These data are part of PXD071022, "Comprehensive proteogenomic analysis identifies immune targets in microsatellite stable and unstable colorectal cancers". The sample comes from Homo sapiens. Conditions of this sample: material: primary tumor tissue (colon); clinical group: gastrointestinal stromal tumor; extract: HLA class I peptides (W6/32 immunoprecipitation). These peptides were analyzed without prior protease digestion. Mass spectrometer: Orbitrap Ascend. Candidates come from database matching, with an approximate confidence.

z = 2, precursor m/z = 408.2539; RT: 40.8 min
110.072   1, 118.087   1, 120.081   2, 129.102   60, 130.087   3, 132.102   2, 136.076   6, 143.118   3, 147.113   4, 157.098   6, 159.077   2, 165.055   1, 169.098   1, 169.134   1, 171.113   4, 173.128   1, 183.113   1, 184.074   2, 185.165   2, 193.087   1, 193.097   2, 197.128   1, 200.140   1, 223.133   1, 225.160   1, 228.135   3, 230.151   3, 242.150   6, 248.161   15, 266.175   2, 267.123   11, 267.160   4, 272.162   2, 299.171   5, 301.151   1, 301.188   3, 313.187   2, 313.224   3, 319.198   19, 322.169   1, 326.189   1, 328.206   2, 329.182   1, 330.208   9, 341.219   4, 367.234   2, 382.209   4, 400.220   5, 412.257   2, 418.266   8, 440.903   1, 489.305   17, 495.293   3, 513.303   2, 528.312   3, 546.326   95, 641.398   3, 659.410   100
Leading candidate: GVLGAVATK
Probability: 99%
Mods: none
Chemical formula: C36H66N10O11
Monoisotopic mass: 814.4913 Da
Precursor mass error: +2.4 ppm
Bond coverage: 7 of 8
Stretches of unproven order: G1-V2
Fragment assignments: a2 = 129.10; y1-NH3 = 130.09; int. LG-CO = 143.12; y1 = 147.11; b2 = 157.10; int. LG = 171.11; int. GAV = 228.14; y2-H2O = 230.15; int. LGA = 242.15; y2 = 248.16; int. VAT = 272.16; int. GAVA = 299.17; y3-H2O = 301.19; y3 = 319.20; y7++ = 330.21; int. VLGA = 341.22; y4 = 418.27; y5 = 489.31; y6-H2O = 528.31; y6 = 546.33; y7-H2O = 641.40; y7 = 659.41